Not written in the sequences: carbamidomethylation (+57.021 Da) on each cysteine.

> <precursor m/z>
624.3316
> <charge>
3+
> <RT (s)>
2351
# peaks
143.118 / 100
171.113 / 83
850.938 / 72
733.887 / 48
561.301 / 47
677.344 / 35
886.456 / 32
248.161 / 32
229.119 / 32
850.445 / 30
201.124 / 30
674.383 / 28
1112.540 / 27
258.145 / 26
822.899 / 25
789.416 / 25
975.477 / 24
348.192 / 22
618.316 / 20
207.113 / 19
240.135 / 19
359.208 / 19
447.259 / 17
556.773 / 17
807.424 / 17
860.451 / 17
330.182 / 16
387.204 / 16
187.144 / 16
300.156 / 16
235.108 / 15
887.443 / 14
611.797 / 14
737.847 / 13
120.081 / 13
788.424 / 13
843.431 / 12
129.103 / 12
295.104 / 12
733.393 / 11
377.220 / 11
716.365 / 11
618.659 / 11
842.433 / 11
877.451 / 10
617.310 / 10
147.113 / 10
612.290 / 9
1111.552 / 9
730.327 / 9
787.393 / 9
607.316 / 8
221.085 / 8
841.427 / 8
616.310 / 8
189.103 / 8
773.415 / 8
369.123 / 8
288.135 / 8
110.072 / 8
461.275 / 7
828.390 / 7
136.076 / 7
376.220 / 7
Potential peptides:
1) VASFLLQHDADINAQTK	highly likely, 90%
Explained intensity: 75%; From protein: Ankyrin repeat domain-containing protein 49 (ANKRD49, Q8WVL7); Residues: 156-172; Protein's organism: Homo sapiens; Neutral mass: 1869.973 Da; Order not shown by the fragments: L6-Q7
Assigned peaks:
immonium H: 110.072
immonium F: 120.081
y1-H2O: 129.103
a2: 143.118
y1: 147.113
b2: 171.113
int. DI-CO: 201.124
int. SF-CO: 207.113
int. DI: 229.119
int. SF: 235.108
b3-H2O: 240.135
y2: 248.161
b3: 258.145
int. ADI: 300.156
int. SFL-H2O: 330.182
int. SFL: 348.192
y3: 376.220
b4-H2O: 387.204
y4: 447.259
int. SFLL: 461.275
y10++: 556.773
y5: 561.301
y11-H2O++: 611.797
y11-NH3++: 612.290
precursor-NH3+++: 618.659
y6: 674.383
y12++: 677.344
y13++: 733.887
y7: 789.416
y14++: 807.424
y8-H2O: 842.433
y8-NH3: 843.431
y15++: 850.938
y8: 860.451
y16-H2O++: 877.451
y16++: 886.456
y9: 975.477
y10: 1112.540

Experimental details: In terms of species, the sample is from Homo sapiens. Digestion of the proteins employed trypsin. Fragmented by HCD.